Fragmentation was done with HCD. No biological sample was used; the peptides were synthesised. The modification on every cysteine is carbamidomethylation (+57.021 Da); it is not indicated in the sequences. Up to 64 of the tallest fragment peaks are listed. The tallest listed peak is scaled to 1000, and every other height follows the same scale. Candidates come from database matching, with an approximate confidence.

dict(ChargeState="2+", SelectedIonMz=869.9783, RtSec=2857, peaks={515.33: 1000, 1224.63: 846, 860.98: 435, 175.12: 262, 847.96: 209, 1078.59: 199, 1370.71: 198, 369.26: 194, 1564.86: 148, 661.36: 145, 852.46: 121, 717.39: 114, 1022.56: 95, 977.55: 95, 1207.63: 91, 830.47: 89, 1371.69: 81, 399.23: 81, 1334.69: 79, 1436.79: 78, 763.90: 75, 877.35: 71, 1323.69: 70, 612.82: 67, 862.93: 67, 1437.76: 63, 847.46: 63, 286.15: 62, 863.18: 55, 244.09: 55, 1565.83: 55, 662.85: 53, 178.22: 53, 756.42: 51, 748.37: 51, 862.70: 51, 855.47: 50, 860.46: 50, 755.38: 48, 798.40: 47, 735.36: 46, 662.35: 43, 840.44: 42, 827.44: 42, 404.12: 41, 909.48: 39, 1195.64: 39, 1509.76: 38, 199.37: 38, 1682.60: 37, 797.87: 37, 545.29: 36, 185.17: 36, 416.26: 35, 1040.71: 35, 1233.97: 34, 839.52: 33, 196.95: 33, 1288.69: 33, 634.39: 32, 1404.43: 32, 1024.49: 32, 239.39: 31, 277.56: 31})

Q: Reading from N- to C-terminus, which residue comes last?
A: Arginine, i.e. R.

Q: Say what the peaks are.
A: 175.12 -> y1; 185.17 -> a2; 286.15 -> y2-NH3; 369.26 -> b3; 399.23 -> y3-NH3; 416.26 -> y3; 515.33 -> y4; 612.82 -> b10++; 661.36 -> b5; 662.35 -> b11++; 662.85 -> b11++ iso1; 717.39 -> y6; 755.38 -> y12-NH3++; 763.90 -> y12++; 830.47 -> y7; 860.98 -> parent-H2O++; 909.48 -> b7; 977.55 -> y8; 1022.56 -> b8; 1078.59 -> y9; 1207.63 -> y10; 1224.63 -> b10; 1323.69 -> b11; 1370.71 -> y11; 1436.79 -> b12; 1509.76 -> y12-NH3; 1564.86 -> b13

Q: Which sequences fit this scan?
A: VLRYETFISDVLQR
Match confidence: 99%

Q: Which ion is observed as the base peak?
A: m/z: 515.33 | Ion: y4 | Description: the last 4 residues (VLQR), charge 1+

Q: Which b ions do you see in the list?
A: b3, b5, b7, b8, b10, b11, b12 and b13.

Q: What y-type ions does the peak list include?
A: y1, y3, y4, y6, y7, y8, y9, y10, y11 and y12.

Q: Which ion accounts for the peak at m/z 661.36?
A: The m/z 661.36 peak is b5, meaning the first 5 residues (VLRYE), charge 1+.